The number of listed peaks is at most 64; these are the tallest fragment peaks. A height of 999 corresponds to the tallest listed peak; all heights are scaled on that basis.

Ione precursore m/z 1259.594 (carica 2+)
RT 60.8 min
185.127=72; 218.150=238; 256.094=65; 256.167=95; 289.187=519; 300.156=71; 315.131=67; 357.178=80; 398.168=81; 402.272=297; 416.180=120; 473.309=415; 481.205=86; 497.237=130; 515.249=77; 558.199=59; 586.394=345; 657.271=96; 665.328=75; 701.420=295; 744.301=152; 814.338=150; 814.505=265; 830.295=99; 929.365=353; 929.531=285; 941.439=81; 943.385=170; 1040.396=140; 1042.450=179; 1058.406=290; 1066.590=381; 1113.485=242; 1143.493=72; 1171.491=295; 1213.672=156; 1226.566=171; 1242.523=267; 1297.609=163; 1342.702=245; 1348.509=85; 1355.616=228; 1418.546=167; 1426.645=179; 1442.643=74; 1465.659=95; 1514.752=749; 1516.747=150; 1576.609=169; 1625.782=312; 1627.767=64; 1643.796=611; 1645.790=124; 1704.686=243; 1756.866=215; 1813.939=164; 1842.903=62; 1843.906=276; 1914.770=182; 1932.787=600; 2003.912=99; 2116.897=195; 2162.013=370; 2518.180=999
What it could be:
#1 AAVDGTC[+57.0215]SIEGDEFHDIDIAIAAK (99%)
PTMs: carbamidomethylation on C7
Molecular formula: C107H168N28O40S
Monoisotopic mass: 2517.1693 Da
Share of listed intensity explained: 64%
Backbone bonds with an ion: 16 of 23
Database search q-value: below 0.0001
Residues the ladder does not order: A1-D4, G5-T6, G11-D12, E13-F14, A23-K24
Labelled peaks: y2 (218.150), y3 (289.187), y4 (402.272), y5 (473.309), y6 (586.394), y7 (701.420), y8 (814.505), y9 (929.531), y10 (1066.590), y12 (1342.702), y14 (1514.752), y15 (1643.796), y16 (1756.866), y17 (1843.906), y20 (2162.013), b4 (357.178), b6 (515.249), b16 (1704.686), b18 (1932.787), b20 (2116.897), y15-H2O (1625.782), b6-H2O (497.237), b7-H2O (657.271), b8-H2O (744.301), b18-H2O (1914.770), precursor (2518.180), internal-IA (185.127), internal-AIA (256.167), internal-IEG (300.156), internal-HDID (481.205)

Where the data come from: The sample: organism: Treponema phagedenis; material: cell pellet. Peptides were produced with trypsin as the protease. For these measurements the instrument was Q Exactive.